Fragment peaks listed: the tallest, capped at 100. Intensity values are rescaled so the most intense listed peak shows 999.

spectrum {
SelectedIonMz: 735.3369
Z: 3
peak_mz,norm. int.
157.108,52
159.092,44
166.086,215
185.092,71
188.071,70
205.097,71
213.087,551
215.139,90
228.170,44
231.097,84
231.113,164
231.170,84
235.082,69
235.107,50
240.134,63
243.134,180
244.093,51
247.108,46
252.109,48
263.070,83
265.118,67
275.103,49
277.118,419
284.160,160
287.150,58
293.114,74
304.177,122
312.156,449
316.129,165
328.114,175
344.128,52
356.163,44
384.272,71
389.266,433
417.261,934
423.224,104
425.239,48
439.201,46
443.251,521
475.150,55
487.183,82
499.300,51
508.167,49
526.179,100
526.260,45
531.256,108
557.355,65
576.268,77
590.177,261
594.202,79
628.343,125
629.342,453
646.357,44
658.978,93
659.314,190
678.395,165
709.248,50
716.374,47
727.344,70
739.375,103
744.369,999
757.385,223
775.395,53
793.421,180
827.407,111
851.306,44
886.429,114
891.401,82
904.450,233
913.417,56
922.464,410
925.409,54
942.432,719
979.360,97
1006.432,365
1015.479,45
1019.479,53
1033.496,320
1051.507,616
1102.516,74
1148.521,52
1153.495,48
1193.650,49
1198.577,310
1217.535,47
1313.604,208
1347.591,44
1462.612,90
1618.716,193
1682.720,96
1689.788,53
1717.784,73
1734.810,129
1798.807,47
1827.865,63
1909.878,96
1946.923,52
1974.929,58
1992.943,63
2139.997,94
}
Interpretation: RFIPDDM[Oxidation]DFEEDRVKEF (confident, 99%)
Calculated monoisotopic mass: 2202.9892 Da; Mass error: -0.1 ppm; Bonds covered: 14 of 16; Organism: Caenorhabditis elegans
Peak assignments: 744.369 [b6]; 417.261 [b3]; 942.432 [b8-CH4SO]; 1051.507 [y8]; 213.087 [int(PD)]; 629.342 [b5]; 389.266 [a3]; 277.118 [y2-H2O]; 922.464 [y7]; 1006.432 [b8]; 1033.496 [y8-H2O]; 1198.577 [y9]; 590.177 [int(PDDM[Oxidation]D)]; 904.450 [y7-H2O]; 166.086 [y1]; 1313.604 [y10]; 1618.716 [b13-CH4SO]; 793.421 [y6]; 328.114 [int(PDD)]; 678.395 [y5]; 304.177 [b2]; 827.407 [b7-CH4SO]; 423.224 [y3]; 1909.878 [b15]; 1682.720 [b13]; 1462.612 [b12-CH4SO]; 263.070 [int(DM[Oxidation])]; 891.401 [b7]; 1717.784 [b14-CH4SO]; 185.092 [int(PD-CO)]; 384.272 [int(RVK)]; 727.344 [b6-NH3]; 287.150 [b2-NH3]; 1974.929 [b16-CH4SO]; 475.150 [int(PDDM[Oxidation])]; 499.300 [int(DRVK)]; 1153.495 [b9]; 716.374 [a6]; 526.260 [y8²⁺]; 228.170 [int(VK)]; 1347.591 [b11-CH4SO]

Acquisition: Sample from Caenorhabditis elegans. The study asks whether the disordered C-terminal domain of the synaptonemal complex protein SYP-4 carries phosphorylation sites that regulate meiotic crossovers in C. elegans. HA-tagged SYP-4 was immunoprecipitated from meiotic nuclei of synchronised young adults (three biological replicates; two trypsin-digested, one chymotrypsin-digested) and analysed for phosphosites. There are no treatment or genotype comparisons. Proteins were subjected to digestion with chymotrypsin.